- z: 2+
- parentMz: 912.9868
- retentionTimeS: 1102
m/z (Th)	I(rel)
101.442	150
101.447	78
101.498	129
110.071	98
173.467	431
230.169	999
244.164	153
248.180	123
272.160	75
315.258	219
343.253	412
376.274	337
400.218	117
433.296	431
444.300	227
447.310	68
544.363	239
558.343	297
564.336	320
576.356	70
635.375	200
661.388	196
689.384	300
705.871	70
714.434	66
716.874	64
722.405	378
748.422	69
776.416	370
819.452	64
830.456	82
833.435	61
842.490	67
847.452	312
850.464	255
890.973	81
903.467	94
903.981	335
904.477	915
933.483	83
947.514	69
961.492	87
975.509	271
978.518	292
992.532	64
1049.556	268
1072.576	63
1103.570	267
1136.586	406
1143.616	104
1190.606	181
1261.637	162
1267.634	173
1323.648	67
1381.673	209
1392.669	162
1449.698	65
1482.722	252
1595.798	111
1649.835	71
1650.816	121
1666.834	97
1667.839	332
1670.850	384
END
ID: [TMT6plex]-LTNMSAQQSAMGK[TMT6plex]
Estimated probability: 0.99
Runners-up: n/a
PTMs: a TMT 6/10/11-plex tag on the N-terminus and a TMT 6/10/11-plex tag on K13 | Monoisotopic mass: 1823.9639 Da | Precursor mass error: -2.7 ppm | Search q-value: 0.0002 | Species: Chaetomium thermophilum | Observed mass: 1823.959 Da
Fragment annotation: intact tag at 230.169; a1 at 315.258; b1 at 343.253; y1 at 376.274; y2 at 433.296; b2 at 444.300; b3 at 558.343; y3 at 564.336; y4 at 635.375; a4 at 661.388; b4 at 689.384; y5 at 722.405; a5 at 748.422; b5 at 776.416; a6 at 819.452; y6-NH3 at 833.435; b6 at 847.452; y6 at 850.464; prec-H2O^2+ at 903.981; prec-NH3^2+ at 904.477; a7 at 947.514; y7-NH3 at 961.492; b7 at 975.509; y7 at 978.518; y8 at 1049.556; b8 at 1103.570; y9 at 1136.586; b9 at 1190.606; b10 at 1261.637; y10 at 1267.634; y11 at 1381.673; b11 at 1392.669; b12 at 1449.698; y12 at 1482.722

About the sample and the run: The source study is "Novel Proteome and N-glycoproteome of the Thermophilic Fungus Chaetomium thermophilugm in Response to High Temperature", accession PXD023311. The sample was obtained from Thermochaetoides thermophila. The sample: strain: CGMCC 3.17990; material: mycelium; medium: CCM medium; time: 3 days growth; temperature: 30, 50 and 55 °C mixed in one TMT set; fraction: 3. Enzymatic digestion was performed using trypsin. The spectra come from Q Exactive Plus, and fragmentation was by HCD.